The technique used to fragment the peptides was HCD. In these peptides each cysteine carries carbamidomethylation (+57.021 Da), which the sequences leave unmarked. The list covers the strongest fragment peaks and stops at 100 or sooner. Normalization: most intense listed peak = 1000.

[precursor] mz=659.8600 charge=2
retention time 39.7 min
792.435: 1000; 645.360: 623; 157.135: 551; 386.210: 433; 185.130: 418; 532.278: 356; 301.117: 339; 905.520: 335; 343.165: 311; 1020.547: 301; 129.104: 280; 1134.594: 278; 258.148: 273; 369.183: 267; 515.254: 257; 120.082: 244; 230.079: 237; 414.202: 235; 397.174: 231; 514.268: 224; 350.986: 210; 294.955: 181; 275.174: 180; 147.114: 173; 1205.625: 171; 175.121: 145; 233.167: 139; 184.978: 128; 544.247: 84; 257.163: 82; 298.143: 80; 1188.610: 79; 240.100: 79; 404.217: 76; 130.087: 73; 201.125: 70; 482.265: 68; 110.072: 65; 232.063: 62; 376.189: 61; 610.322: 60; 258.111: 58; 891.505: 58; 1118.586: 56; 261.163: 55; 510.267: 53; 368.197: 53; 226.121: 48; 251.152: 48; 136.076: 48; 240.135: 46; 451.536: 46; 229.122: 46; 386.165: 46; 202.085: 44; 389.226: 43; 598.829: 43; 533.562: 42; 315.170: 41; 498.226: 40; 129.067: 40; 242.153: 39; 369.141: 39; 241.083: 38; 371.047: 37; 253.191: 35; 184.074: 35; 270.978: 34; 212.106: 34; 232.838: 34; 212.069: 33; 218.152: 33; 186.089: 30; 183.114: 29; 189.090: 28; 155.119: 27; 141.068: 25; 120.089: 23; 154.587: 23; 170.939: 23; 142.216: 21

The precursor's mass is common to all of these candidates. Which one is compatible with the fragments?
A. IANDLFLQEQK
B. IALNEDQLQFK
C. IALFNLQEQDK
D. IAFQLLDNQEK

Which one? A, IANDLFLQEQK. Series b and y, matched ions: 12 for A, 4 for B, 4 for C and 5 for D.

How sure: almost certain, 99%
Fragment assignments: 120.082 is immonium F | 129.104 is y1-H2O | 130.087 is y1-NH3 | 147.114 is y1 | 157.135 is a2 | 185.130 is b2 | 186.089 is int(AN) | 201.125 is int(DL-CO) | 202.085 is int(ND-CO) | 229.122 is int(DL) | 230.079 is int(ND) | 233.167 is int(LF-CO) | 240.100 is int(QE-H2O) | 242.153 is int(LQ) | 257.163 is y2-H2O | 258.111 is int(QE) | 258.148 is y2-NH3 | 261.163 is int(LF) | 275.174 is y2 | 301.117 is int(AND) | 343.165 is int(NDL) | 376.189 is int(DLF) | 386.210 is y3-H2O | 397.174 is b4-NH3 | 404.217 is y3 | 414.202 is b4 | 510.267 is b5-NH3 | 514.268 is y4-H2O | 515.254 is y4-NH3 | 532.278 is y4 | 645.360 is y5 | 792.435 is y6 | 905.520 is y7 | 1020.547 is y8 | 1134.594 is y9 | 1188.610 is y10-NH3 | 1205.625 is y10